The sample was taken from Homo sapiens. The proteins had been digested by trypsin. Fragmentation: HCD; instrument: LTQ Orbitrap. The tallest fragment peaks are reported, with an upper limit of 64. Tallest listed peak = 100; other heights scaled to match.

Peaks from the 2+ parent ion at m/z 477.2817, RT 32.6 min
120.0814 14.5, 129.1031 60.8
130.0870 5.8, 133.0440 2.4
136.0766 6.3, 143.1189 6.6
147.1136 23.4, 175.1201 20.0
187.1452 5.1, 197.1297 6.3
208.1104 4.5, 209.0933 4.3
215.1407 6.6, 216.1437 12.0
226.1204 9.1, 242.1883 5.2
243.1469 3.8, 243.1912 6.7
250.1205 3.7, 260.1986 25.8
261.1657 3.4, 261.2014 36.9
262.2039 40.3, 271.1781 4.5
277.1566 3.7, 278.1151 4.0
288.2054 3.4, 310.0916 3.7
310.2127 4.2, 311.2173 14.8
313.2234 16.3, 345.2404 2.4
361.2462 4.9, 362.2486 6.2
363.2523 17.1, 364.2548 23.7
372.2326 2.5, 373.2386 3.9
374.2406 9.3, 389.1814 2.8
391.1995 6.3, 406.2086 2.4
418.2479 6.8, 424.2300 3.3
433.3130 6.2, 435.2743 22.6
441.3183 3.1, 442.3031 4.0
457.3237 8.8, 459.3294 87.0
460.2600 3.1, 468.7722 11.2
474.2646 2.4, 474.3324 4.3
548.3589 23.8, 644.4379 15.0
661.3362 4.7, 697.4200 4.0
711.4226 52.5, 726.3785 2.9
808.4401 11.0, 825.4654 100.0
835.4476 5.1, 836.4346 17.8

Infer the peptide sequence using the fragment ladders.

Given a precursor m/z of 477.2817 and a charge of 2+, the neutral mass equals 952.549 Da.

In the y series, reading runs from the C-terminus and begins at water plus a proton (19.018):
y1 175.1201: +156.1023 = R
y2 288.2054: +113.0853 = L/I
y3 435.2743: +147.0689 = F
y4 548.3589: +113.0846 = L/I
y5 711.4226: +163.0637 = Y
y6 825.4654: +114.0428 = N
What is left from the last y ion to MH+: 128.09 = K

Here is the b series, read from the N-terminus and starting from a proton (1.007):
b2 243.1469: +242.1396 = a gap that fits E + L/I, or K + N (order open)
b3 406.2086: +163.0617 = Y

With a calculated mass of 952.549 Da, KNYIFLR is the matched peptide. The mass differences alone cannot distinguish L from I.

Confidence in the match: 0.99
Explained peaks:
  175.12 y1
  288.21 y2
  435.27 y3
  548.36 y4
  711.42 y5
  825.47 y6
  243.15 b2
  406.21 b3
  271.18 y2-NH3
  418.25 y3-NH3
  808.44 y6-NH3
  226.12 b2-NH3
  389.18 b3-NH3
  468.77 p-NH3 2+
  391.20 int NYI
  120.08 F immonium
  136.08 Y immonium